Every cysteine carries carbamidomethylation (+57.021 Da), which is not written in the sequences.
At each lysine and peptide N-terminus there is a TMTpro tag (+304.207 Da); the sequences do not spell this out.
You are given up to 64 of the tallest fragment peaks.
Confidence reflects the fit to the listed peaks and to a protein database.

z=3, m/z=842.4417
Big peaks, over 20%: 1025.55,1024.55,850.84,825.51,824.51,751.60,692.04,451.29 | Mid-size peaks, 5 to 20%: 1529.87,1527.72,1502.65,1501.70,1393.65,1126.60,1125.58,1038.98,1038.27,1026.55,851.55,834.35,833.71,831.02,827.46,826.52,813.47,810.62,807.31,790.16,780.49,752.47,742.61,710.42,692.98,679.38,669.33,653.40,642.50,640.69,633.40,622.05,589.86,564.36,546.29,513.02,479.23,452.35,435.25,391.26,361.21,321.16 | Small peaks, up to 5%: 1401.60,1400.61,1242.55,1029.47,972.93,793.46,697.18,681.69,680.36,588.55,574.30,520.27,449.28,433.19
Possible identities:
* LSSFSCGQASATPFTDIK | 90%
PTMs: only the fixed ones; Source protein: Maternal embryonic leucine zipper kinase (MELK, Q14680); Position in protein: 334-351; Organism: Homo sapiens; Observed mass: 2524.303 Da
Fragment annotation:
- 751.60: b12^2
- 1024.55: y6
- 1025.55: y6+i
- 850.84: y13^2
- 692.04: b11-H2O^2
- 451.29: y1
- 622.05: b9^2
- 564.36: y2
- 1038.27: b17^2
- 513.02: y6^2
- 780.49: y4
- 1125.58: y7
- 679.38: y3
- 452.35: y1+i
- 1502.65: b12+i
- 642.50: y9^2
- 633.40: y9-H2O^2
- 546.29: y2-H2O
- 1501.70: b12
- 1400.61: b11
- 1401.60: b11+i
- 1242.55: b9
- 433.19: y1-H2O
- 574.30: b3-H2O

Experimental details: The origin of the sample is Homo sapiens. The sample: strain: HEK293; material: streptavidin pulldown of cell lysate; extract: biotinylated proteins (BASU proximity labelling, streptavidin enrichment); mixed conditions: ZIKV sfRNA-BoxB or control RNA motif, Zika virus or mock infection. The sample was digested using trypsin. The spectra come from Q Exactive HF, and fragmentation was by CID. Expect fragment mass errors of up to 0.5 m/z.